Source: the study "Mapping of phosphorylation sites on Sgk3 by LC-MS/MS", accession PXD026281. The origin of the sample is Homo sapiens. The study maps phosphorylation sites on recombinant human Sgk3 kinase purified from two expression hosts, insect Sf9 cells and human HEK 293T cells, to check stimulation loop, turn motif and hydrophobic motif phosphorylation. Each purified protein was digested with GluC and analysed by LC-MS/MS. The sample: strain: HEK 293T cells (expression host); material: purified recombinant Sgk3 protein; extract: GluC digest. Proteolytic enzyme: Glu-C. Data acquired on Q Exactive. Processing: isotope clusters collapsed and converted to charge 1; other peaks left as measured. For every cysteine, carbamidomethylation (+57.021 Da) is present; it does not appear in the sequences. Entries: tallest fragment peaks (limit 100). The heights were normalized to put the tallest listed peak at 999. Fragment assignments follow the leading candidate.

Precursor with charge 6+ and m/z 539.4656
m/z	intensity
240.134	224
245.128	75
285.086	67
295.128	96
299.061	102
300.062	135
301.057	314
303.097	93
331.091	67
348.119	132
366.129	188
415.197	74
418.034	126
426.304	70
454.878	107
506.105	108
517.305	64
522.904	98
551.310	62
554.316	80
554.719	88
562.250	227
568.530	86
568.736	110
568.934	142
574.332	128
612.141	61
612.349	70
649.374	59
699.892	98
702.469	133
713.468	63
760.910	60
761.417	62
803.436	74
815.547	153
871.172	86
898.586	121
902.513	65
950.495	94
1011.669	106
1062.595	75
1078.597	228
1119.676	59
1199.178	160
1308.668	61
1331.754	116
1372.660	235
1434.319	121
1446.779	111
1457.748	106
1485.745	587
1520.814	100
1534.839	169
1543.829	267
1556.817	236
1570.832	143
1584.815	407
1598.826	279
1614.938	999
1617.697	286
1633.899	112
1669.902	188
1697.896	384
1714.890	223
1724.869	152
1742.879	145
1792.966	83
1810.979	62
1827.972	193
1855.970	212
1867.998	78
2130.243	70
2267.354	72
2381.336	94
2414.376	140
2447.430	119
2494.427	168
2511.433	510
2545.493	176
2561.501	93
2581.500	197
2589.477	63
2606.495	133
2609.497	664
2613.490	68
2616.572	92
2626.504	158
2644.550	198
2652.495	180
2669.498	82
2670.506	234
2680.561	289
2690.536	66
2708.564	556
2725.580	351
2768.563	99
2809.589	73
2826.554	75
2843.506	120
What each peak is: 366.129 y2 | 562.250 y4 | 803.436 y6 | 950.495 y7 | 1078.597 y8 | 1742.879 b16 | 1855.970 b17 | 761.417 b21+++ | 2670.506 b24 | 348.119 y2-H2O | 2613.490 y22-H2O | 2843.506 y24-H2O | 240.134 b3-H2O | 1724.869 b16-H2O | 2606.495 b24-CH4SO | 2652.495 b24-H2O | 1714.890 a16 | 1827.972 a17
Leading candidate: GTVLDDSRARGKPM[+15.9949]ELIIGKKFKLPVW[+31.9898]E - unlikely
Neutral mass: 3230.750 Da